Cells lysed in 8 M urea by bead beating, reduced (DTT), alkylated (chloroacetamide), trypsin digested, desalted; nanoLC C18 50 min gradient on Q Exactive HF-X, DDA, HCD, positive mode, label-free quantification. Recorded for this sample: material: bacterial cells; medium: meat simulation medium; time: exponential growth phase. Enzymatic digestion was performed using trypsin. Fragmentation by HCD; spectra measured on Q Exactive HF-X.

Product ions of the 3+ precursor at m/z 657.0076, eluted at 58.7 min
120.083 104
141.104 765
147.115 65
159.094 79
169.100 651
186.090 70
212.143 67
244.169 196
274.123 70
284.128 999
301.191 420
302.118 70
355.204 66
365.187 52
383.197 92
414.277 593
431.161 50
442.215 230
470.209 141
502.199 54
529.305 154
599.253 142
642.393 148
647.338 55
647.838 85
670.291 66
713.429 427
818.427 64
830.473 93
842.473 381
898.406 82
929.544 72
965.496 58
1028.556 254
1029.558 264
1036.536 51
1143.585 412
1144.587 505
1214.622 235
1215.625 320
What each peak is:
m/z 120.083: Imm-F
m/z 147.115: y1
m/z 186.090: b2
m/z 818.427: y7
m/z 965.496: y8
m/z 1036.536: y9
Peptide candidates: {"ANTDTLFGLAFTAYQAHK": 0.90}
Modifications: none
Elemental formula: C90H133N23O27
Error: +13.6 ppm
Share of listed intensity explained: 5%
Backbone bonds with an ion: 5 of 17
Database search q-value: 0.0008